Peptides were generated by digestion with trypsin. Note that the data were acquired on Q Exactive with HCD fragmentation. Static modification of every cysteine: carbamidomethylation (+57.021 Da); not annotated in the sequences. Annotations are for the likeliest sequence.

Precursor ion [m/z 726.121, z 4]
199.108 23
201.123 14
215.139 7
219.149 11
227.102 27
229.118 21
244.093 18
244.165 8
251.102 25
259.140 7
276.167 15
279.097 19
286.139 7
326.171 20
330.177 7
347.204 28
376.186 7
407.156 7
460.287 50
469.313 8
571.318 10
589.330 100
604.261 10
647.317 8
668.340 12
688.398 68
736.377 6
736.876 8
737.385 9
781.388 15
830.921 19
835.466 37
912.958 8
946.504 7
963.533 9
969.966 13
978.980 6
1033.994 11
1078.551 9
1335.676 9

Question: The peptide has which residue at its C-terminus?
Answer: Arginine (R).

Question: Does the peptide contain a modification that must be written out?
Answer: No, none.

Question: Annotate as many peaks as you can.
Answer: 276.167 = y2, 347.204 = y3, 460.287 = y4, 589.330 = y5, 688.398 = y6, 835.466 = y7, 963.533 = y8, 1078.551 = y9, 199.108 = b2, 286.139 = b3, 1335.676 = b12, 668.340 = b12 2+, 781.388 = b14 2+, 830.921 = b15 2+, 969.966 = b17 2+, 1033.994 = b18 2+, 259.140 = y2-NH3, 330.177 = y3-NH3, 571.318 = y5-H2O, 946.504 = y8-NH3, 201.123 = IS internal, 227.102 = PE internal, 229.118 = EV internal, 244.093 = DQ internal, 251.102 = YD-CO internal, 279.097 = YD internal, 326.171 = PEV internal, 376.186 = FVE internal, 407.156 = YDQ internal, 604.261 = PEVYD internal

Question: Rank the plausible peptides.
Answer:
1. TPSPISHLKDQMPEVYDQFVEIATR, 99%

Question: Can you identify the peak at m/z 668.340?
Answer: The ion b12 2+ gives the peak at m/z 668.340; it corresponds to the first 12 residues (TPSPISHLKDQM), charge 2+.

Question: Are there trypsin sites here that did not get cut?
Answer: The number of missed sites is 1: after K9.